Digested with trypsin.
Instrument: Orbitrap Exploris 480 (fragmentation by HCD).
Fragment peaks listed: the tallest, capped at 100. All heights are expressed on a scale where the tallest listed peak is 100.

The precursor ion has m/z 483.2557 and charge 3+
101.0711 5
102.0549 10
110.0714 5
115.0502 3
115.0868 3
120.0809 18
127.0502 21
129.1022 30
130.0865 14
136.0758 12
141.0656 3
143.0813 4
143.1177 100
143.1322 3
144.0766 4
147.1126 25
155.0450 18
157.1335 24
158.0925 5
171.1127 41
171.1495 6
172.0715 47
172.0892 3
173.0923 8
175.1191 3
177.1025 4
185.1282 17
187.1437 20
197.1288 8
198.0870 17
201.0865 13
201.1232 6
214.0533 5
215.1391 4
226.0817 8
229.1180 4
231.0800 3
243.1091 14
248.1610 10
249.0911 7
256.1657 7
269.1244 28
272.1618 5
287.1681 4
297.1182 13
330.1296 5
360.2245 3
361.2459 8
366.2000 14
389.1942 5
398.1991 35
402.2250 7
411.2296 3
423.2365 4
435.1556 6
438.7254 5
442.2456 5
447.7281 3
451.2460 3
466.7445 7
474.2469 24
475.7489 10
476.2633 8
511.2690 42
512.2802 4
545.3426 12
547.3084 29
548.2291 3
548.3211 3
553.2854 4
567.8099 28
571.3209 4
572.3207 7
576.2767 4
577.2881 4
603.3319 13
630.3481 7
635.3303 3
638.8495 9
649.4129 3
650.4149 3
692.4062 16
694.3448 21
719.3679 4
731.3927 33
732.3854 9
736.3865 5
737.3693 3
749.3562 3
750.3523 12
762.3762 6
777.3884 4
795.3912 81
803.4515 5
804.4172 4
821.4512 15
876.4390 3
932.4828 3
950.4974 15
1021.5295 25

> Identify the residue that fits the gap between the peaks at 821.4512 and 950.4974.
The gap amounts to 129.0462; the matching residue is glutamate (E) at residue mass 129.0426.

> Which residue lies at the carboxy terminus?
That is lysine (K).

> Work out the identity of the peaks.
ion	m/z
y1	147.1126
y3	360.2245
y5	545.3426
y6	692.4062
y7	821.4512
y7(2+)	411.2296
y8	950.4974
y8(2+)	475.7489
y9	1021.5295
y9(2+)	511.2690
y10(2+)	567.8099
y11(2+)	603.3319
y12(2+)	638.8495
b2	172.0715
b3	243.1091
y1-H2O	129.1022
y1-NH3	130.0865
y7-NH3	804.4172
y7-H2O(2+)	402.2250
y8-H2O	932.4828
y8-H2O(2+)	466.7445
b2-NH3	155.0450
b3-NH3	226.0817
b4-NH3	297.1182
a2	144.0766
internal AAI	256.1657
internal AEE	330.1296
immonium E	102.0549
immonium F	120.0809

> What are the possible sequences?
  GNAAIAEEFGKNVK | near certain, 99%
Another precursor seems to contribute: AVTM[Oxidation]ADITK (2+), giving b2 171.1127, y2 248.1610, b3 272.1618, y3 361.2459, y5 547.3084, y6 694.3448, y7 795.3912